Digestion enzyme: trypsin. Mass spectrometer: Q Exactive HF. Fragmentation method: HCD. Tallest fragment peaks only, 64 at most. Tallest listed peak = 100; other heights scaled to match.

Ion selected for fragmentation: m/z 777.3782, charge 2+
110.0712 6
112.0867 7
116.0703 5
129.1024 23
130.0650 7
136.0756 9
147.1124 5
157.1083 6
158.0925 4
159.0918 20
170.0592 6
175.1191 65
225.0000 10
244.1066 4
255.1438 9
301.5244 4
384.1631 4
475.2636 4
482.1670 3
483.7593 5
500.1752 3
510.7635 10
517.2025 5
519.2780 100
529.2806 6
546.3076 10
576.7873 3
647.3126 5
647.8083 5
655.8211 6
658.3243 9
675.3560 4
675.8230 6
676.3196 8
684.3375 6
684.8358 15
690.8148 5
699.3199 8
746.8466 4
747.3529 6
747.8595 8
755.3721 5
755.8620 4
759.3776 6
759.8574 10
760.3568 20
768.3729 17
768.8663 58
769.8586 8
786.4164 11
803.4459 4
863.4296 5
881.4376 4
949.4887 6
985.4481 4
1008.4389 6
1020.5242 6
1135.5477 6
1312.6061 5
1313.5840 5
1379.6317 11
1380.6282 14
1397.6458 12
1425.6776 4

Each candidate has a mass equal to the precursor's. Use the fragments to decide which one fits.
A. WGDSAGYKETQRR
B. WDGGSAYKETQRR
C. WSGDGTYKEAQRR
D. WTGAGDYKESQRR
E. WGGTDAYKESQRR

Candidate E.

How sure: 0.99
Ions assigned:
m/z 112.0867: imm(R-NH3)
m/z 136.0756: imm(Y)
m/z 157.1083: y1-H2O
m/z 158.0925: y1-NH3
m/z 159.0918: imm(W)
m/z 175.1191: y1
m/z 244.1066: b2
m/z 384.1631: b4-H2O
m/z 483.7593: y7++
m/z 510.7635: y8-NH3++
m/z 517.2025: b5
m/z 519.2780: y8++
m/z 529.2806: y4-NH3
m/z 546.3076: y4
m/z 576.7873: y9++
m/z 647.3126: y11-NH3++
m/z 647.8083: y11-NH3++ M+1
m/z 655.8211: y11++
m/z 658.3243: y5-NH3
m/z 675.3560: y5
m/z 675.8230: y12-NH3++
m/z 676.3196: y12-NH3++ M+1
m/z 684.3375: y12++
m/z 768.3729: parent-H2O++
m/z 768.8663: parent-NH3++
m/z 786.4164: y6-NH3
m/z 803.4459: y6
m/z 949.4887: y7-NH3
m/z 1008.4389: b9
m/z 1020.5242: y8-NH3
m/z 1135.5477: y9-NH3
m/z 1379.6317: b12
m/z 1380.6282: b12 M+1